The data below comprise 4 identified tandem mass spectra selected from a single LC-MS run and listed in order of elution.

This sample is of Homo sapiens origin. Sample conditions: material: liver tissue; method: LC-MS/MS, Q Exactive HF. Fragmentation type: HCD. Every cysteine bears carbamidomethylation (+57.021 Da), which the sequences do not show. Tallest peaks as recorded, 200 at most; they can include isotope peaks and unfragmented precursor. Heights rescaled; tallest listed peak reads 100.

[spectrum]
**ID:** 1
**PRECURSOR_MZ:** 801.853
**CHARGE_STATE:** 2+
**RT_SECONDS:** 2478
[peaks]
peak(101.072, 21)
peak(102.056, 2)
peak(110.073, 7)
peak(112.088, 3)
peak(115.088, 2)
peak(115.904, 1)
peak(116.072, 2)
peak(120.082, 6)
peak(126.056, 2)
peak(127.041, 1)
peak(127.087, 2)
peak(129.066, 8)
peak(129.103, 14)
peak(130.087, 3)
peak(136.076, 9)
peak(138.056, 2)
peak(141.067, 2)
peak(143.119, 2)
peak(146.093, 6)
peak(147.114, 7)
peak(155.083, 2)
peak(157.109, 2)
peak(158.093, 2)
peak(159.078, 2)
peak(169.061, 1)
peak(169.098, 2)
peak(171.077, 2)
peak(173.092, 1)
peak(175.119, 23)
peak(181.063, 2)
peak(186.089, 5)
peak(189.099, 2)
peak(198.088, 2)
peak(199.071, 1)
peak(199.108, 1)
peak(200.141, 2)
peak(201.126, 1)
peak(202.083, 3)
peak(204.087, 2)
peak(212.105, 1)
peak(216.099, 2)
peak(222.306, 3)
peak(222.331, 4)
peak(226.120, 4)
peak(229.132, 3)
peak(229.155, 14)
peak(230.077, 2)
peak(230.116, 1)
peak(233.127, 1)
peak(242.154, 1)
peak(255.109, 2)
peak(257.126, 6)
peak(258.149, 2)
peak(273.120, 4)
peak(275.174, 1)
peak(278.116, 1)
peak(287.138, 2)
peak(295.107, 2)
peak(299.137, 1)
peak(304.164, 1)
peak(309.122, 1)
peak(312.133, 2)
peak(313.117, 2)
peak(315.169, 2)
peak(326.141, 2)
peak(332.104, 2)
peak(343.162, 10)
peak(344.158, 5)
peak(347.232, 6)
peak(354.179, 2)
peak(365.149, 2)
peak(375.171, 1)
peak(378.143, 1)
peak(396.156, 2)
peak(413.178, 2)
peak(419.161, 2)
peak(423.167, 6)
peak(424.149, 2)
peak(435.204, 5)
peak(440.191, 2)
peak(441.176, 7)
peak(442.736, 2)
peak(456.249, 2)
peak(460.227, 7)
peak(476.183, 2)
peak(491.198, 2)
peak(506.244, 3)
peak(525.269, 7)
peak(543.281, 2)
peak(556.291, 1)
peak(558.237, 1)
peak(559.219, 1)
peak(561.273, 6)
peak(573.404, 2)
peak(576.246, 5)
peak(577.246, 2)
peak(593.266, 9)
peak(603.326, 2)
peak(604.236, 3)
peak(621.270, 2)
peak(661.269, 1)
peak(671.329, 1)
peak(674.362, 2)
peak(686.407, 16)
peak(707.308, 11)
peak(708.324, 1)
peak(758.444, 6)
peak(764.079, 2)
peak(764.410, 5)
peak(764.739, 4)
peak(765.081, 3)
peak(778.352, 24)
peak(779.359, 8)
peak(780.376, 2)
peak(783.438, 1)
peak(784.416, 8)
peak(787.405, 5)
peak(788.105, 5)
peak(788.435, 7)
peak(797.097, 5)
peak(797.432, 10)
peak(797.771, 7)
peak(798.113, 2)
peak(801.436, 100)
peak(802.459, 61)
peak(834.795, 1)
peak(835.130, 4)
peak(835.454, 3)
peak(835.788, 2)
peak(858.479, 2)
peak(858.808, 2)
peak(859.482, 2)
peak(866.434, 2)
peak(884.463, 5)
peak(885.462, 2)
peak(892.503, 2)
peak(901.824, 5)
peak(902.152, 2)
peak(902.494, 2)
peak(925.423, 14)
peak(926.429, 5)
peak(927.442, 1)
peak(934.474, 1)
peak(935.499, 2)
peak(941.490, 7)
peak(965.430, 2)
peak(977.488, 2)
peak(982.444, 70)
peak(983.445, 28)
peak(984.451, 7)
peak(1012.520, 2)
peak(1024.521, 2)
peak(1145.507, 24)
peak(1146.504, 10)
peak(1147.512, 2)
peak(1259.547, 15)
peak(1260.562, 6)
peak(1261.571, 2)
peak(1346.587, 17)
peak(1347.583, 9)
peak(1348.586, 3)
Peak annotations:
y9: 982.444
y9 isotope: 983.445
y7: 778.352
y10: 1145.507
y1: 175.119
a2: 101.072
y12: 1346.587
y11: 1259.547
y8: 925.423
y10 isotope: 1146.504
Y immonium: 136.076
a6: 593.266
y12 isotope: 1347.583
y7 isotope: 779.359
b2: 129.066
y9 2nd isotope: 984.451
b5-NH3: 441.176
y11 isotope: 1260.562
b3: 257.126
F immonium: 120.082
y5-NH3: 576.246
y8 isotope: 926.429
internal GQ: 186.089
b4: 344.158
y3: 435.204
internal GQS: 273.120
a3: 229.132
internal SN: 202.083
b6-NH3: 604.236
y12 2nd isotope: 1348.586
y4: 506.244
R-NH3 immonium: 112.088
internal GQS-H2O: 255.109
internal QS-H2O: 198.088
internal SA-H2O: 141.067
y1-H2O: 157.109
y10 2nd isotope: 1147.512
internal SNY: 365.149
E immonium: 102.056
y1-NH3: 158.093
internal QS: 216.099
y5-NH3 isotope: 577.246
y11 2nd isotope: 1261.571
internal SA: 159.078
internal SAME: 419.161
b5-H2O: 440.191
y2-NH3: 287.138
b6: 621.270
internal NY: 278.116
y2: 304.164
Possible identities: {"AGQSNYGFANSAMER": "99%"}
Intensity explained: 44%
Cleavages seen: 11 of 14

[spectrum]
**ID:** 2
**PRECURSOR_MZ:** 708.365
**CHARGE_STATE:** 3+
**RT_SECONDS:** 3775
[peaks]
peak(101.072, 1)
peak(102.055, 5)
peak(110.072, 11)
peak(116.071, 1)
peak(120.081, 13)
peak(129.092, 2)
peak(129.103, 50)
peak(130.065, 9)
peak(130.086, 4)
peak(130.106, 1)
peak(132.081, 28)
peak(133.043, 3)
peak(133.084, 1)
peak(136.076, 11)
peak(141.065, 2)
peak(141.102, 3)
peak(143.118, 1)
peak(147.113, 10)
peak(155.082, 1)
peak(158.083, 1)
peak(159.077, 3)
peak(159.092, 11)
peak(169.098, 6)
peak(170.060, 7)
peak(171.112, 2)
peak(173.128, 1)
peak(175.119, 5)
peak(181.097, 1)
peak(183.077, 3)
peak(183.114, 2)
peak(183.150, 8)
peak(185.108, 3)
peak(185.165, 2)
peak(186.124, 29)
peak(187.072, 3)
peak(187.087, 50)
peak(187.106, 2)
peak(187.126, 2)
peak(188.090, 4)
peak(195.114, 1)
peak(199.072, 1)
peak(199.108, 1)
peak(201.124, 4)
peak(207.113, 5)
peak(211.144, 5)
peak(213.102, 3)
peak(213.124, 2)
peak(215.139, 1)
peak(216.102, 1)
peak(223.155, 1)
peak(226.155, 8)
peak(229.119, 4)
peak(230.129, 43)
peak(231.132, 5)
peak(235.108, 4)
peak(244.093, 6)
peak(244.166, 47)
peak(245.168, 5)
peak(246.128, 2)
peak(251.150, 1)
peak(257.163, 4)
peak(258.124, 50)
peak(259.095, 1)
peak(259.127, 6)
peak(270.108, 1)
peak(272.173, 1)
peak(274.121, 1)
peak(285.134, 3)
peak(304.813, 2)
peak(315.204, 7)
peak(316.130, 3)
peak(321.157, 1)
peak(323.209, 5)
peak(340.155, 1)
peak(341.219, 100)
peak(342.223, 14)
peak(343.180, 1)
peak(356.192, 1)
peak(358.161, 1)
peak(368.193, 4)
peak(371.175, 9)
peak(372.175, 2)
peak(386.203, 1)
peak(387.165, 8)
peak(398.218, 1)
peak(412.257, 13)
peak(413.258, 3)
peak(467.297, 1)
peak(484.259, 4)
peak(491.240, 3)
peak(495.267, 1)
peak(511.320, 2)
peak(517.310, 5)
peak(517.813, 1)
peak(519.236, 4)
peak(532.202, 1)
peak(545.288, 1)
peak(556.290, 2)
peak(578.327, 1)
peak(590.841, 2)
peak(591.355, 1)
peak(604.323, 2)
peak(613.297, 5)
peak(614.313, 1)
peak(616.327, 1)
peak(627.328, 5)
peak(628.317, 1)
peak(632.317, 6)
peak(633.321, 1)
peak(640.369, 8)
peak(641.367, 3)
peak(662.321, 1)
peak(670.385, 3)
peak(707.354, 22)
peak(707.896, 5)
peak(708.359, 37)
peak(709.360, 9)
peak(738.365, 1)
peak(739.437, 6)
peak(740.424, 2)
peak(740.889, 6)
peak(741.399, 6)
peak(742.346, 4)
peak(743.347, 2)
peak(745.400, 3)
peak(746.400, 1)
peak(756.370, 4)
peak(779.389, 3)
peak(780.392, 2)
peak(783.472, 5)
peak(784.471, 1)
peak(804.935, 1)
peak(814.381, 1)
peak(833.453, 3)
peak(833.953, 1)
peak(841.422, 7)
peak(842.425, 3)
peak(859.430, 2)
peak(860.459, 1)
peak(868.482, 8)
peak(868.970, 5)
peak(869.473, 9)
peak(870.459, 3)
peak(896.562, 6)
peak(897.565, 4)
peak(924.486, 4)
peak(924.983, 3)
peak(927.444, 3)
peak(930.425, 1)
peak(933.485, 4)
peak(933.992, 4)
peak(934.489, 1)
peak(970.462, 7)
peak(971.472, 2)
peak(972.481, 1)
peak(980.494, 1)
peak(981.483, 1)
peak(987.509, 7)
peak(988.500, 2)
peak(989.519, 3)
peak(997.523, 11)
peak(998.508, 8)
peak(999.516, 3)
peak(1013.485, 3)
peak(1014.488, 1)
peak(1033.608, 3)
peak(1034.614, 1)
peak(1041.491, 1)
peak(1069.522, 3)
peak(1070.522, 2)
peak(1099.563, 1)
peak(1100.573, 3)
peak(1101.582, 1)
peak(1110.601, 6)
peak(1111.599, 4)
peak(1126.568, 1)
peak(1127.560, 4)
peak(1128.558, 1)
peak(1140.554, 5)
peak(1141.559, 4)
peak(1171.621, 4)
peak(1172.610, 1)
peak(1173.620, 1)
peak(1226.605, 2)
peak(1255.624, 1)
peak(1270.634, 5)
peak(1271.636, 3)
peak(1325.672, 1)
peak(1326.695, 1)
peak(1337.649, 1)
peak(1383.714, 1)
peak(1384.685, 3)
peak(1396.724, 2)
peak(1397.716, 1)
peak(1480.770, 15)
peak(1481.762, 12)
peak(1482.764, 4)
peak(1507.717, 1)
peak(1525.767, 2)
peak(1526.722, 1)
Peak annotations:
y3: 341.219
b2: 258.124
y1-H2O: 129.103
y2: 244.166
a2: 230.129
internal GK: 186.124
y13: 1480.770
y3 isotope: 342.223
y4: 412.257
y13 isotope: 1481.762
W immonium: 159.092
y9: 997.523
y1: 147.113
y16 2+ isotope: 869.473
internal PLC: 371.175
y6: 640.369
y2-H2O: 226.155
y8: 868.482
internal PL-CO: 183.150
b3: 387.165
y13 2+: 740.889
y7: 739.437
internal AP: 169.098
b2 isotope: 259.127
y10: 1110.601
y3-H2O: 323.209
a2 isotope: 231.132
internal PL: 211.144
y2 isotope: 245.168
E immonium: 102.055
y16 2+: 868.970
y11: 1270.634
y17 2+ isotope: 933.992
internal EV: 229.119
y1-NH3: 130.086
internal PLCIEE: 742.346
y17-H2O 2+: 924.486
y17 2+: 933.485
internal PLCI: 484.259
y10 isotope: 1111.599
y13 2nd isotope: 1482.764
internal EV-CO: 201.124
internal AGK: 257.163
internal WE: 316.130
internal AP-CO: 141.102
y17-H2O 2+ isotope: 924.983
y15 2+: 833.453
y4 isotope: 413.258
y6 isotope: 641.367
b9: 1013.485
y11 isotope: 1271.636
C(cam) immonium: 133.043
y5: 511.320
y3 2+: 171.112
internal PLCIEE isotope: 743.347
internal LC-CO: 246.128
internal IEE: 372.175
y1-H2O isotope: 130.106
y15 2+ isotope: 833.953
y14 2+: 804.935
b10: 1126.568
internal PP: 195.114
internal EEV: 358.161
internal LC: 274.121
internal EE: 259.095
y9-NH3: 980.494
internal EAGK: 386.203
y12: 1383.714
b11: 1255.624
y17 2+ 2nd isotope: 934.489
b9 isotope: 1014.488
y16-NH3 2+: 860.459
b11 2+: 628.317
Possible identities: {"AWEAGKPLCIEEVEVAPPK": "98%"}
Intensity explained: 57%
Cleavages seen: 17 of 18

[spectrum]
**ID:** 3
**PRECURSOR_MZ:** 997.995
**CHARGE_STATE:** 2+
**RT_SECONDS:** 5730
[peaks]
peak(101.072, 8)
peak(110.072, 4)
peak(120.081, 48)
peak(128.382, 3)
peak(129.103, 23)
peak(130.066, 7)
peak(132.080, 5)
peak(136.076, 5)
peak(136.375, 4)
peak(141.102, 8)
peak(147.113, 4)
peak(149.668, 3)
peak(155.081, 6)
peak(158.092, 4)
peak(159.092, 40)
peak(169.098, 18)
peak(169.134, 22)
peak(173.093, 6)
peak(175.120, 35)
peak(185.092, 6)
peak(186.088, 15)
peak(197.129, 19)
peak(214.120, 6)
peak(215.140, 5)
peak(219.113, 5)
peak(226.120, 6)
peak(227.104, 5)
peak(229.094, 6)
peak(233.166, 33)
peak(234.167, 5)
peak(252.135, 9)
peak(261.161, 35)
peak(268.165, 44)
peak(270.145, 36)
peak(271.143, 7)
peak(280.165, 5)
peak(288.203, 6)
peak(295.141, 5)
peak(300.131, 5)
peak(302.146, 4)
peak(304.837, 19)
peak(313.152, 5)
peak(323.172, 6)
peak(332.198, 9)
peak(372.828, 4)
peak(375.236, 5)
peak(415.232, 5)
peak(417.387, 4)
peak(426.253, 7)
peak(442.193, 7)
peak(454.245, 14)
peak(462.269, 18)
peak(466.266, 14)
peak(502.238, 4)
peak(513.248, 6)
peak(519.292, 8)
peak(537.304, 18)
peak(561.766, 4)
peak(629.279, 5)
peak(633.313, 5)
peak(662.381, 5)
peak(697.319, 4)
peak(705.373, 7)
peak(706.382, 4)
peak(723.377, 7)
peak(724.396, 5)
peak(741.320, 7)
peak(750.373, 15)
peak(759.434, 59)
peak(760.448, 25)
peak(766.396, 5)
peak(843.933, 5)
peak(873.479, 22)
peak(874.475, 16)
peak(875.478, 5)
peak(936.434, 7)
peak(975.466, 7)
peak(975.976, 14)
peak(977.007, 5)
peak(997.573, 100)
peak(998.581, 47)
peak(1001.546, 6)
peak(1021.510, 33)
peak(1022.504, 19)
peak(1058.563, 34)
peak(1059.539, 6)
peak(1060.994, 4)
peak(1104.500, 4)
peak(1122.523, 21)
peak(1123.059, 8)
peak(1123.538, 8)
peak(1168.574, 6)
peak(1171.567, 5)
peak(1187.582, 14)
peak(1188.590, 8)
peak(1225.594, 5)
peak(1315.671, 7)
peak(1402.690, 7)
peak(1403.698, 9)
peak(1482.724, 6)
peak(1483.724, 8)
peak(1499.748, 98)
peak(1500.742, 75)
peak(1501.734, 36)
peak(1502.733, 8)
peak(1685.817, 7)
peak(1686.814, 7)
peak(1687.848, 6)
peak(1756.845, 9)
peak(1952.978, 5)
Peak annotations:
y14: 1499.748
y14 isotope: 1500.742
y7: 759.434
W immonium: 159.092
y14 2nd isotope: 1501.734
y1: 175.120
y10: 1058.563
y8: 873.479
b10: 1122.523
y4: 462.269
y8 isotope: 874.475
y14 2+: 750.373
y11: 1187.582
internal VAWP: 454.245
y16: 1756.845
y13 isotope: 1403.698
y14-NH3 isotope: 1483.724
y14 3rd isotope: 1502.733
y11 isotope: 1188.590
Q immonium: 101.072
internal PSQE: 442.193
y15: 1685.817
y13: 1402.690
y12: 1315.671
y15 isotope: 1686.814
y2: 288.203
y14-NH3: 1482.724
y9: 1001.546
y3: 375.236
internal PSQ-H2O: 295.141
y6: 662.381
internal PSQ: 313.152
internal GQN: 300.131
y8 2nd isotope: 875.478
y1-NH3: 158.092
b10-H2O: 1104.500
Possible identities: {"(+42.01)-PVAWPSQEGQNPSLSSIR": "90%"}
Intensity explained: 42%
Cleavages seen: 15 of 17

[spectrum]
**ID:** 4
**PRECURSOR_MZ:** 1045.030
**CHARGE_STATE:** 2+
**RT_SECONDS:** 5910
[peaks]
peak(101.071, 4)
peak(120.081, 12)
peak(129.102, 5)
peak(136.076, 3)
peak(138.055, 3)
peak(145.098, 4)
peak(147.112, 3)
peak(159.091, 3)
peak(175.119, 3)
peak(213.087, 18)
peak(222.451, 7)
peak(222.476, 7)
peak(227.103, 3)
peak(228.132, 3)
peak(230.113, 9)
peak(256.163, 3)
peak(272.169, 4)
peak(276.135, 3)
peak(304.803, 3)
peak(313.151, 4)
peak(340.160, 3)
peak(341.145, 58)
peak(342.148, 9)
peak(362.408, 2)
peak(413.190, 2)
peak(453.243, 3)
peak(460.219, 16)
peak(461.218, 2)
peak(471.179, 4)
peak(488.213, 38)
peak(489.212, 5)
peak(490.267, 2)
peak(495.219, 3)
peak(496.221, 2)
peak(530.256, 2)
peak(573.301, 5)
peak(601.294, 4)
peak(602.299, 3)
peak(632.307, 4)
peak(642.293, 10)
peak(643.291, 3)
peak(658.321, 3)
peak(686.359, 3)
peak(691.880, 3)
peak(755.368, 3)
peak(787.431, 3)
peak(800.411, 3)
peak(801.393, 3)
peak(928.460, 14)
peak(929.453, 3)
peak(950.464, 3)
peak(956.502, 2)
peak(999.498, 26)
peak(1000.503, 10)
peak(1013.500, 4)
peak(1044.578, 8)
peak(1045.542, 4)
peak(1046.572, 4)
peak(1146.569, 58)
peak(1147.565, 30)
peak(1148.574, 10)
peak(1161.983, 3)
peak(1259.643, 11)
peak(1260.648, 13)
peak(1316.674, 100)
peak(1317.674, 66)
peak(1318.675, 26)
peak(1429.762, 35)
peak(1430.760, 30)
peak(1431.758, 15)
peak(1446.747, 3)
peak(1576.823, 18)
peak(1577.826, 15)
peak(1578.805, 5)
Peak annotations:
y11: 1316.674
y11 isotope: 1317.674
internal PDQ: 341.145
y9: 1146.569
internal PDQF: 488.213
y12: 1429.762
y9 isotope: 1147.565
y12 isotope: 1430.760
y11 2nd isotope: 1318.675
y8: 999.498
internal PD: 213.087
y13: 1576.823
y13 isotope: 1577.826
y12 2nd isotope: 1431.758
y7: 928.460
y10 isotope: 1260.648
F immonium: 120.081
y10: 1259.643
y9 2nd isotope: 1148.574
b6-H2O: 642.293
y8 isotope: 1000.503
internal PDQ isotope: 342.148
internal PDQF isotope: 489.212
internal PDQFI: 601.294
Q immonium: 101.071
a2: 145.098
internal PDQFIG: 658.321
internal PDQFI isotope: 602.299
internal PE: 227.103
b5-H2O: 495.219
y6: 800.411
W immonium: 159.091
y16-NH3 2+: 950.464
b7-H2O: 755.368
internal QF: 276.135
y5: 686.359
b6-H2O isotope: 643.291
y4: 530.256
b5-H2O isotope: 496.221
Possible identities: {"TAPDQFIGIFAQNRPEWV": "99%"}
Intensity explained: 82%
Cleavages seen: 10 of 17